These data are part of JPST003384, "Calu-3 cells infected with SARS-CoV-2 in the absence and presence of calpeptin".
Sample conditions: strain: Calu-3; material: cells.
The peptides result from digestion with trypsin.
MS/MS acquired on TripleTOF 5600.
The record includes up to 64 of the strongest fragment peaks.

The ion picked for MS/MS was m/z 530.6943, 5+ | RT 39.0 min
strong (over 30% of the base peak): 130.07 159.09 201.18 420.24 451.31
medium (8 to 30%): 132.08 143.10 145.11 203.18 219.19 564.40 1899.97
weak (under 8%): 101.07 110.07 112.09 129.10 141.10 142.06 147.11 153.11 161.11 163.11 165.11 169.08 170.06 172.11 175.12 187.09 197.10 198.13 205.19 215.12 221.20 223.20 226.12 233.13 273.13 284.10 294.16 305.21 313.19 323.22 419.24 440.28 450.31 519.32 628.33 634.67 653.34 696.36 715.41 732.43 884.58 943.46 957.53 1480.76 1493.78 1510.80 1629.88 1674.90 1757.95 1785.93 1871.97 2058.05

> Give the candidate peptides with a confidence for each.
[iTRAQ8plex]-DVGRPQPGRENFQNWLK[iTRAQ8plex]
Probability correct: 99%
Not ruled out: nothing close

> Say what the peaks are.
imm Q = 101.07, imm W = 159.09, int PQ = 226.12, tag ion = 305.21, b1 = 420.24, y1 = 451.31, b2 = 519.32, y2 = 564.40, b4-17 = 715.41, b4 = 732.43, b6 = 957.53, b11-17 = 1493.78, b11 = 1510.80, y11-18 = 1674.90, b13 = 1785.93, a14 = 1871.97, b14 = 1899.97

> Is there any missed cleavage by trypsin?
1, namely after R9.

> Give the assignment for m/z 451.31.
It is y1 at m/z 451.31: the last residue (K), charge 1+.

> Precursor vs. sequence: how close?
A theoretical m/z of 530.6952 puts the error at -1.7 ppm.

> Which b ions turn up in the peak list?
b1, b2, b4, b6, b11, b13 and b14.